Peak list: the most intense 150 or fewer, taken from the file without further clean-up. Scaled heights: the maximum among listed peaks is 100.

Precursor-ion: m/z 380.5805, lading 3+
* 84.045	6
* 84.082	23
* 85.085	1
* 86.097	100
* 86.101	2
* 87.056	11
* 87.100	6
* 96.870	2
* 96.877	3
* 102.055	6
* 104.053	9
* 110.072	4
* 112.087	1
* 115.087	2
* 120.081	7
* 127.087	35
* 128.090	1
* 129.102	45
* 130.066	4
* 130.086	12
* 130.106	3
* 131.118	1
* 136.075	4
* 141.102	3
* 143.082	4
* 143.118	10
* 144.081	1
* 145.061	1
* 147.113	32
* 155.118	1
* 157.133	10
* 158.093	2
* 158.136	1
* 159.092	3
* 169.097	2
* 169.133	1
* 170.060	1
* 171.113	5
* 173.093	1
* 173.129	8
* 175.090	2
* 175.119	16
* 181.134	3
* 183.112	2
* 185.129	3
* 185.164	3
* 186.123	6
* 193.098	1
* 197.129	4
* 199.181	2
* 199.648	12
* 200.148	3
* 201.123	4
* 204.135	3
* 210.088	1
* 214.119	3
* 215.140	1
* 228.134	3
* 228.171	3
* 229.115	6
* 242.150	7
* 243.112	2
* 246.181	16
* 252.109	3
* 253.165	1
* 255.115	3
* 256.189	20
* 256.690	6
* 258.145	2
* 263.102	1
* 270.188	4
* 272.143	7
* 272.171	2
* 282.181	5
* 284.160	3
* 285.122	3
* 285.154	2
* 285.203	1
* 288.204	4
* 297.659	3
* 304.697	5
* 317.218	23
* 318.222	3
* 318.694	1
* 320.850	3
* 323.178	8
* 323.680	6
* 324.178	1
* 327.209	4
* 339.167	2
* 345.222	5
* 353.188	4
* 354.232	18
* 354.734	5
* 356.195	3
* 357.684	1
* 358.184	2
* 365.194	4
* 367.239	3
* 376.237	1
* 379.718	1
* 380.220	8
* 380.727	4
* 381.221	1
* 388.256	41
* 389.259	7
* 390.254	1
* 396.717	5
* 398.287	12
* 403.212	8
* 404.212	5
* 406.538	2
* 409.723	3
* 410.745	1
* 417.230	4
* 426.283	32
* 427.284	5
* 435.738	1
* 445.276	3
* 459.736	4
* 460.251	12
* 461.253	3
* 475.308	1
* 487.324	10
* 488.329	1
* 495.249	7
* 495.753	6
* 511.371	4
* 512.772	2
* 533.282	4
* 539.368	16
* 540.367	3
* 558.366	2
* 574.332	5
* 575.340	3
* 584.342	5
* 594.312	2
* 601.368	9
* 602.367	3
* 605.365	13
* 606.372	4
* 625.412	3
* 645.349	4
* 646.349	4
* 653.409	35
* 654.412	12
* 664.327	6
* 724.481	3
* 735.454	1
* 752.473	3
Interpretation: LRGVLNVAAVK
How sure: secure, 99%
Formula: C51H94N16O13
Error: +0.9 ppm
Share of listed intensity explained: 57%
Backbone bonds with an ion: 7 of 10
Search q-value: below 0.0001
Fragment matches:
mz,ion
86.10,Imm-L/I
129.10,y1-H2O
388.26,y4
127.09,b2-NH3^2+
653.41,b6
147.11,y1
426.28,b4
84.08,Imm-K-NH3
317.22,y3
246.18,y2
539.37,b5
398.29,a4
654.41,b6 isotope
130.09,y1-NH3
87.06,Imm-N
487.32,y5
143.12,int VA-CO
601.37,y6
242.15,int VAA
389.26,y4 isotope
87.10,Imm-L/I isotope
186.12,int NV-CO
171.11,int VA
584.34,y6-NH3
427.28,b4 isotope
511.37,a5
143.08,int AA
540.37,b5 isotope
356.20,int NVAA
130.11,y1-H2O isotope
318.22,y3 isotope
228.17,y2-H2O
602.37,y6 isotope
214.12,int NV
625.41,a6
228.13,int LN
752.47,b7
724.48,a7
115.09,int AA-CO
285.15,int NVA
112.09,Imm-R-NH3
318.69,b6-NH3^2+
488.33,y5 isotope
735.45,b7-NH3
253.17,b2-NH3
85.09,Imm-K-NH3 isotope

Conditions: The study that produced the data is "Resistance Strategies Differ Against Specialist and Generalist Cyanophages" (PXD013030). The sample: organism: Synechococcus; treatment: cyanophage infection. Proteolysis: trypsin. Setup: Q Exactive, HCD.